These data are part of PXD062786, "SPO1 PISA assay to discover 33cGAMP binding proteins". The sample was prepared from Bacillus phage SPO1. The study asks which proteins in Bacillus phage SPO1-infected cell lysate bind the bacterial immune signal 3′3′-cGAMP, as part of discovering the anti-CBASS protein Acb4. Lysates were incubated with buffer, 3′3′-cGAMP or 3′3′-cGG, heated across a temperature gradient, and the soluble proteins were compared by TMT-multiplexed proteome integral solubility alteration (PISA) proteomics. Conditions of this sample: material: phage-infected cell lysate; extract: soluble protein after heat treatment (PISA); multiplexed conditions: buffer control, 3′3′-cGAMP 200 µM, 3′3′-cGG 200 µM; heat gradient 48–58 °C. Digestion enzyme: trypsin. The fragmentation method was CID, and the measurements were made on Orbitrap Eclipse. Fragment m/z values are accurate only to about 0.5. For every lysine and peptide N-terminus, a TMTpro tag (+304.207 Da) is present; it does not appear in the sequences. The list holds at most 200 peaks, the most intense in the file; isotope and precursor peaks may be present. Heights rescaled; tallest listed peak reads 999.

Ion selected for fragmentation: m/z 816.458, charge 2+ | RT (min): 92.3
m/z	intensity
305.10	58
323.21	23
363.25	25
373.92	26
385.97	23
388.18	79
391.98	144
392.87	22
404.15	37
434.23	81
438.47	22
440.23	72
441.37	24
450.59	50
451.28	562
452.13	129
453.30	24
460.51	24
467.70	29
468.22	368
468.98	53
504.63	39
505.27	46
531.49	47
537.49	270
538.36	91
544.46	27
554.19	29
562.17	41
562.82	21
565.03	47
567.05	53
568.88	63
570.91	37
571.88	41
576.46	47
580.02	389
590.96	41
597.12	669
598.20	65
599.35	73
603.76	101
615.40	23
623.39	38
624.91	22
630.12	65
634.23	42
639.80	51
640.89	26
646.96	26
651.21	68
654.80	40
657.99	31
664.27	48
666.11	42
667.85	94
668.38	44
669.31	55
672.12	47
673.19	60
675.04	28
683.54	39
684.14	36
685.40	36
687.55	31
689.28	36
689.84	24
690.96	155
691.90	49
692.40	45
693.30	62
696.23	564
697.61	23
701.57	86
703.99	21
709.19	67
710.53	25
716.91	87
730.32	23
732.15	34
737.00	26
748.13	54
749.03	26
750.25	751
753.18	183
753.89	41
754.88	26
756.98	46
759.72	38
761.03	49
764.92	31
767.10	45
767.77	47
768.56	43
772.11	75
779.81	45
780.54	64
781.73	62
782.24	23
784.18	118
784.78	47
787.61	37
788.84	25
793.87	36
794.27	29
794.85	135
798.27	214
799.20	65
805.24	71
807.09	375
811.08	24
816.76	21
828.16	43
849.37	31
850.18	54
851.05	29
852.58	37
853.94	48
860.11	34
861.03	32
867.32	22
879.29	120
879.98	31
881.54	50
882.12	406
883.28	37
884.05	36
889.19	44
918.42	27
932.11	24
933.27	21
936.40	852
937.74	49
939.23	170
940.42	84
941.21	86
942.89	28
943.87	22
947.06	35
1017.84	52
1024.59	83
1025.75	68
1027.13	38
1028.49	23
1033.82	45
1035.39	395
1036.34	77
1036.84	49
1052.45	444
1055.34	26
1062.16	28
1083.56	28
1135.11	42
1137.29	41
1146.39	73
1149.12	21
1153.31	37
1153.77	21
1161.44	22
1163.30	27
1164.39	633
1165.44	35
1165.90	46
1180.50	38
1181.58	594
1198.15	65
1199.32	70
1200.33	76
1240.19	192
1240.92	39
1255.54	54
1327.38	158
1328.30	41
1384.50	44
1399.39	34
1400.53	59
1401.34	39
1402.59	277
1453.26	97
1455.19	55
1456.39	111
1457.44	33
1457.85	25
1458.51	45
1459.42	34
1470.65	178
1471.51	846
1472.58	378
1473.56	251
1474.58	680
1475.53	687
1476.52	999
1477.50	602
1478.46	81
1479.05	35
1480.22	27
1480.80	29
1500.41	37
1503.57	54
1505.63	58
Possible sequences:
- YEVGEGIEK (99%)
Elemental formula: C61[13C]14H120N12[15N]4O23
Calculated monoisotopic mass: 1630.9063 Da
Intensity explained: 38%
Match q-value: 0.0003
Precursor neutral mass: 1630.901 Da
Fragment annotation: 434.23 y1-NH3; 451.28 y1; 452.13 y1 13C; 468.22 b1; 580.02 y2; 597.12 b2; 598.20 b2 13C; 693.30 y3; 696.23 b3; 750.25 y4; 753.18 b4; 807.09 p-H2O(2+); 879.29 y5; 882.12 b5; 883.28 b5 13C; 936.40 y6; 939.23 b6; 940.42 b6 13C; 1035.39 y7; 1036.34 y7 13C; 1052.45 b7; 1164.39 y8; 1165.44 y8 13C; 1181.58 b8